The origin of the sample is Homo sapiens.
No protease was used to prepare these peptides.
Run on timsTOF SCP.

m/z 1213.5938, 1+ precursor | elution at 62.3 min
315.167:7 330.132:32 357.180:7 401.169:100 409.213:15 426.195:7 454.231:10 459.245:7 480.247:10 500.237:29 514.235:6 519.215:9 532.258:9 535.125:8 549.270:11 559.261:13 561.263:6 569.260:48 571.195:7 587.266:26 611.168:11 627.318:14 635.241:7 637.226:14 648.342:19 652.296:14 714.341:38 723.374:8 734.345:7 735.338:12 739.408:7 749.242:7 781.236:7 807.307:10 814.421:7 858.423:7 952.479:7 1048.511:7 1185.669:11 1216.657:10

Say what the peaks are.
409.21 → y3 +KDF
480.25 → y4 +A
627.32 → y5 +F
714.34 → y6 +S
330.13 → b3 +[Acetyl]-TDA
401.17 → b4 +A
500.24 → b5 +V
587.27 → b6 +S
734.35 → b7 +F
1048.51 → b10 +AKD
569.26 → b6-H2O
315.17 → AKD internal
357.18 → DAAV internal

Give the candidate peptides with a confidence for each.
- [Acetyl]-TDAAVSFAKDF, 99%

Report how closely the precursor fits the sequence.
Since the calculated m/z is 1213.5735, the error works out to +16.7 ppm.

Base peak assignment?
m/z 401.169 is identified as b4, representing the first 4 residues (TDAA), charge 1+.